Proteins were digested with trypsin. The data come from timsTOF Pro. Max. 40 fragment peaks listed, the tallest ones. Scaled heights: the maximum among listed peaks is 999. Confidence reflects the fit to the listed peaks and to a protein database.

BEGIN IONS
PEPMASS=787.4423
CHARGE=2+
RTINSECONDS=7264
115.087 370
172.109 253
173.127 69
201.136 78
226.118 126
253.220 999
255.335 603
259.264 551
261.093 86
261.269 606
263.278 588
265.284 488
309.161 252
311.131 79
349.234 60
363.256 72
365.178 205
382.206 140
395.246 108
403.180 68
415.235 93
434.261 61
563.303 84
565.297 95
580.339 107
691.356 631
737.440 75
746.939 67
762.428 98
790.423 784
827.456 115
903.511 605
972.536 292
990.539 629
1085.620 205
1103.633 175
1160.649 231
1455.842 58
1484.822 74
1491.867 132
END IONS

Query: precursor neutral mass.
Using (m/z − 1.00728) × 2, the mass is 1572.870 Da.

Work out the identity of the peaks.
{"int. GPQV": 382.206, "b1": 434.261, "b2": 563.303, "b3": 691.356, "a4": 762.428, "b4": 790.423, "b5": 903.511, "b6-H2O": 972.536, "b6": 990.539, "b7-H2O": 1085.620, "b7": 1103.633, "b8": 1160.649, "b11": 1484.822}

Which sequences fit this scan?
(tmtpro)-EEQVISLGPQVA
P(correct): 99%
Alternatives: -